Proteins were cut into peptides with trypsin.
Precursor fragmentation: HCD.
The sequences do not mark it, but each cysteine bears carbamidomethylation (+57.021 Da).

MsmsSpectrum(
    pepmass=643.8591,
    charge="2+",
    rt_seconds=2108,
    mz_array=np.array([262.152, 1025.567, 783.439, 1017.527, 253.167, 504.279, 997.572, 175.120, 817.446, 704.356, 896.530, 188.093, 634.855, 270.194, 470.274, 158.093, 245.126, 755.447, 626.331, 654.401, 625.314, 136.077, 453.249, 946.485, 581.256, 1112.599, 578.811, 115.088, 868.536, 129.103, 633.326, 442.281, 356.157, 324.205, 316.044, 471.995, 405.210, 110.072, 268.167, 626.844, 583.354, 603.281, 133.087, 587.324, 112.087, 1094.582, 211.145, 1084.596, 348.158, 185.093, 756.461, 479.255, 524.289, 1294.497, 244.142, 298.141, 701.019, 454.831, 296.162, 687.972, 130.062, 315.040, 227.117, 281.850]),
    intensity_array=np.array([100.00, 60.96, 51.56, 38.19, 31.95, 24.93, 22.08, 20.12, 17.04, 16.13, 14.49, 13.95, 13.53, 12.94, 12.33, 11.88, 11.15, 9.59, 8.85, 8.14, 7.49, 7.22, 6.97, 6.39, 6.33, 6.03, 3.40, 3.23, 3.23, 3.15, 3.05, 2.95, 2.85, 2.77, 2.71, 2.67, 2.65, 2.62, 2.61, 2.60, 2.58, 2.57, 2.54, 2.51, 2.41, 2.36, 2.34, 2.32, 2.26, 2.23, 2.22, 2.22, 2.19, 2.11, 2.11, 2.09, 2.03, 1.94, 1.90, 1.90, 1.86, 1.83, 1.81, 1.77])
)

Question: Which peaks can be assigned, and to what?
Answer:
y1	175.120
y2	262.152
y4	504.279
y5	633.326
y6	704.356
y7	817.446
y8	946.485
y9	1017.527
y10++	587.324
b2	270.194
b4	470.274
b5	583.354
b6	654.401
b7	783.439
b8	896.530
b9	1025.567
b10	1112.599
y1-NH3	158.093
y2-H2O	244.142
y2-NH3	245.126
y10-NH3++	578.811
b2-NH3	253.167
b3-NH3	324.205
b4-NH3	453.249
b10-H2O	1094.582
a4	442.281
a7	755.447
a9	997.572
parent-H2O++	634.855
imm(R-NH3)	112.087

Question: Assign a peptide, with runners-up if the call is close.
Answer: LRAEIAEIQ(deam)SR
Confidence: firm
Other candidates: -

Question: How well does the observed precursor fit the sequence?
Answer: The computed m/z is 643.8568; the error is therefore +3.6 ppm.

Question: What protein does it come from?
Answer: RalA-binding protein 1 (RALBP1, Q15311), residues 517 to 527.